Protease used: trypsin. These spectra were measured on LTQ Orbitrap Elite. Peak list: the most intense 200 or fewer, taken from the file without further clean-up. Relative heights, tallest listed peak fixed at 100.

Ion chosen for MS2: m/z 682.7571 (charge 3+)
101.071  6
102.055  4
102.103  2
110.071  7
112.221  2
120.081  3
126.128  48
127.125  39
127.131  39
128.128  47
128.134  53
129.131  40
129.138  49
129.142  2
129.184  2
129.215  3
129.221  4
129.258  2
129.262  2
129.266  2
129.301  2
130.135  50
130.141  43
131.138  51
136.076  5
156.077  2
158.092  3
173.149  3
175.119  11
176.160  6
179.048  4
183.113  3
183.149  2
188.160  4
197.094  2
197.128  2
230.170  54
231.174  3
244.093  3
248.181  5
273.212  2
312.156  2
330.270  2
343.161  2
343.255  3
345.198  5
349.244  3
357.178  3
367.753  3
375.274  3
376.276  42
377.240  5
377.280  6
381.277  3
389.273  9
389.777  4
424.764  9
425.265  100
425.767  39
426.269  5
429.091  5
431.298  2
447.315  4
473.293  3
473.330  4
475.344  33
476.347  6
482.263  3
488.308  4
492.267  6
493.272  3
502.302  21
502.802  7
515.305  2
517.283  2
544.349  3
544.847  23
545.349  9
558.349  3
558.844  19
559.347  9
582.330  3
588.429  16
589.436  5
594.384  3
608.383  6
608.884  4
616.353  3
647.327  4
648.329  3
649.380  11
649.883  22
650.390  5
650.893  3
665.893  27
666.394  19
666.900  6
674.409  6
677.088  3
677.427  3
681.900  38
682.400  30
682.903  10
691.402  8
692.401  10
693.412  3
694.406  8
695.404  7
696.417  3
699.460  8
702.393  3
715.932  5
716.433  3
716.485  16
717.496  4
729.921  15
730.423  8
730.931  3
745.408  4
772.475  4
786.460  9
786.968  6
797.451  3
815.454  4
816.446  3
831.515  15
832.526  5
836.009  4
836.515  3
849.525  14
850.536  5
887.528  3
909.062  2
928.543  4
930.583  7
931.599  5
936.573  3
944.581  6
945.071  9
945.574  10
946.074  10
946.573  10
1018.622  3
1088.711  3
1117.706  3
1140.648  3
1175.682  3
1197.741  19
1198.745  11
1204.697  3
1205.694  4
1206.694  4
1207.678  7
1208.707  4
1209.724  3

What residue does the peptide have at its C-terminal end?
K = lysine.

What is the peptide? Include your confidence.
[TMT6plex]-FK[TMT6plex]DPGLVDQLVK[TMT6plex]
Conf.: high, 99%

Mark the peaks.
376.276 is y1, 475.344 is y2, 588.429 is y3, 716.485 is y4, 831.515 is y5, 930.583 is y6, 1197.741 is y9, 377.240 is b1, 367.753 is b2++, 849.525 is b3, 425.265 is b3++, 502.302 is b5++, 558.844 is b6++, 608.383 is b7++, 665.893 is b8++, 729.921 is b9++, 786.460 is b10++, 699.460 is y4-NH3, 349.244 is a1, 677.088 is prec-NH3+++, 244.093 is int. DQ, 343.161 is int. VDQ, 357.178 is int. DQL, 473.293 is int. K[TMT6plex]D, 482.263 is int. PGLVD, 101.071 is Imm-Q, 120.081 is Imm-F, 230.170 is whole tag, 126.128 is reporter, 127.125 is reporter, 127.131 is reporter, 128.128 is reporter, 128.134 is reporter, 129.131 is reporter, 129.138 is reporter, 129.142 is reporter, 130.135 is reporter, 130.141 is reporter, 131.138 is reporter, 231.174 is whole tag isotope, 377.280 is y1 isotope, 425.767 is b3++ isotope, 426.269 is b3++ 2nd isotope, 476.347 is y2 isotope, 502.802 is b5++ isotope, 559.347 is b6++ isotope, 589.436 is y3 isotope, 608.884 is b7++ isotope, 666.394 is b8++ isotope, 666.900 is b8++ 2nd isotope, 677.427 is prec-NH3+++ isotope, 730.423 is b9++ isotope, 730.931 is b9++ 2nd isotope, 786.968 is b10++ isotope, 850.536 is b3 isotope, 1198.745 is y9 isotope

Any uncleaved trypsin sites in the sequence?
Number missed: 1, directly after K2.

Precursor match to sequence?
Computed m/z 682.7571, giving +0.1 ppm error.

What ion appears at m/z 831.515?
The identity of the m/z 831.515 peak is y5: the last 5 residues (DQLVK), charge 1+.

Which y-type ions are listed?
y1, y2, y3, y4, y5, y6 and y9.